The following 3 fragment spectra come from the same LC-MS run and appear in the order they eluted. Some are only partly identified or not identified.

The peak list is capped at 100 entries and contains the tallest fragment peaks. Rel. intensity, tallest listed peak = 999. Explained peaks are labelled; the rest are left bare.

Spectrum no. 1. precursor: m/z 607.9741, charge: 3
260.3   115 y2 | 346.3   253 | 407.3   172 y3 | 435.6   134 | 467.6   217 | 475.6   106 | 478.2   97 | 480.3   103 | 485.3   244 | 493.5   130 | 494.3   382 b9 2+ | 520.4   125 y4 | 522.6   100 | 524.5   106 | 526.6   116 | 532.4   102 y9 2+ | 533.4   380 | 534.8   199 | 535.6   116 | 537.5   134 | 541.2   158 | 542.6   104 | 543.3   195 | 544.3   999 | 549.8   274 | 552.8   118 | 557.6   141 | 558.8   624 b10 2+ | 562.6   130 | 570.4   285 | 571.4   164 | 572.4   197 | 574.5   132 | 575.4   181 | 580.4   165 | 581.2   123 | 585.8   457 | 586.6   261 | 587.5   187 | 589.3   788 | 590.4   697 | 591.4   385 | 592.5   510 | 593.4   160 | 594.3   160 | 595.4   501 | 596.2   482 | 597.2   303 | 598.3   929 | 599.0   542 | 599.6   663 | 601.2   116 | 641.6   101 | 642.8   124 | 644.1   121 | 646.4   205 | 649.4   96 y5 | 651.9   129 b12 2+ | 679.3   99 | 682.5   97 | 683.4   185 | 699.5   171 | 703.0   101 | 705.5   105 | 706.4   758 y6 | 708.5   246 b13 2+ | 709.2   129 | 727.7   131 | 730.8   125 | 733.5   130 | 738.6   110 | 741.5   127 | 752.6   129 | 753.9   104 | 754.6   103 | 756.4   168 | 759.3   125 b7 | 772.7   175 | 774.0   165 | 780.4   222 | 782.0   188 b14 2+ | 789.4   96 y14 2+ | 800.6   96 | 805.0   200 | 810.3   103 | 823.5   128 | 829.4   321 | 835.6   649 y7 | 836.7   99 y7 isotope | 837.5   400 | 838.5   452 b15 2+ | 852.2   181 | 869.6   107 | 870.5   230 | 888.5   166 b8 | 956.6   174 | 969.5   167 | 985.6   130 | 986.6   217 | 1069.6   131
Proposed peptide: EDKVSAEEVEGELFIK - 0.99
Modifications: none
Matched intensity: 20%
Protein: Protein of uncharacterized function (DUF2582) (BatF92_24070, A0A0P0FEN1)
Protein positions: 49-64

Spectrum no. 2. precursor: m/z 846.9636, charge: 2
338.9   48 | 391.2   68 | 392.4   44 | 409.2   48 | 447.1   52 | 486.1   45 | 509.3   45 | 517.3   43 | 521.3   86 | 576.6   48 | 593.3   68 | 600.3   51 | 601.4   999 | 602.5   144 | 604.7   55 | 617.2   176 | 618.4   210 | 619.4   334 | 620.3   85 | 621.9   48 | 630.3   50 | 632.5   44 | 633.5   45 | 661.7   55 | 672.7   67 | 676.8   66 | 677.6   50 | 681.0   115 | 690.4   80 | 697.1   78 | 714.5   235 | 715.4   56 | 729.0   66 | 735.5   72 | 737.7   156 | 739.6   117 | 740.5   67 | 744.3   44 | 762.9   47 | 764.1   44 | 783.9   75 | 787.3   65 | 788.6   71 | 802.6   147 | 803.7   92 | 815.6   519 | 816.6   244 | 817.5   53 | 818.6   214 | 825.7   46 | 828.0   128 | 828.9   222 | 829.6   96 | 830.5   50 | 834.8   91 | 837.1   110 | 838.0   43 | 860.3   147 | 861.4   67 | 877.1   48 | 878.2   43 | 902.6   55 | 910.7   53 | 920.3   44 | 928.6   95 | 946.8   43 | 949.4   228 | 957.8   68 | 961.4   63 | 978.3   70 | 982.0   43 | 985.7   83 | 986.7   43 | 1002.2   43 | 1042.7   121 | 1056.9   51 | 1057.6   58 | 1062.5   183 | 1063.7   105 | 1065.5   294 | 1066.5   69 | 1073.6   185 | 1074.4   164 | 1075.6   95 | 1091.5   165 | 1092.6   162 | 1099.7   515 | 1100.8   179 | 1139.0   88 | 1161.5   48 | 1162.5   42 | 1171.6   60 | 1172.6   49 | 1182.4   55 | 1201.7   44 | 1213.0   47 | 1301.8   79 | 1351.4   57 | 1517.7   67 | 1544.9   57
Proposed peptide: unassigned

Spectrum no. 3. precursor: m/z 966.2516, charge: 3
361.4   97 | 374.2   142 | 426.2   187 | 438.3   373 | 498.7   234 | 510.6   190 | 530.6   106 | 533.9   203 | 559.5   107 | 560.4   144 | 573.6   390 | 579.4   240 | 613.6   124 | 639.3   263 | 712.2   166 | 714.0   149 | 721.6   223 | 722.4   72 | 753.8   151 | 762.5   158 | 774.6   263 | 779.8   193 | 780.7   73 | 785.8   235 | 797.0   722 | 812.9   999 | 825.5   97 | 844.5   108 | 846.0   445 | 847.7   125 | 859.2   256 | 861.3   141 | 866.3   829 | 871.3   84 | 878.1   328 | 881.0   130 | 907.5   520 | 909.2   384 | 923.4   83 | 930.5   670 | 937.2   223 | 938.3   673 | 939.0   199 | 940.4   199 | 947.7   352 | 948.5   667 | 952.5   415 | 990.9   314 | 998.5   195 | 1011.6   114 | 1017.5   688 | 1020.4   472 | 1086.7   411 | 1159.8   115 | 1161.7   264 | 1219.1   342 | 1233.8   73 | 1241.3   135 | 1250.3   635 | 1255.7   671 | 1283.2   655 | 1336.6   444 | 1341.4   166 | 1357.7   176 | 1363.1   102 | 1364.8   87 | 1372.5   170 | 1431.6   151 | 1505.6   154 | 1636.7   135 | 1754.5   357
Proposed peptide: unassigned

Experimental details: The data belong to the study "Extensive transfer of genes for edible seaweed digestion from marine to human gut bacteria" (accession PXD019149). The sample was sourced from Bacteroides thetaiotaomicron. Recorded for this sample: strain: 3731. Proteins were digested with trypsin. Setup: LTQ Orbitrap Classic, CID. Low-resolution MS/MS; allow 0.5 m/z on fragment masses.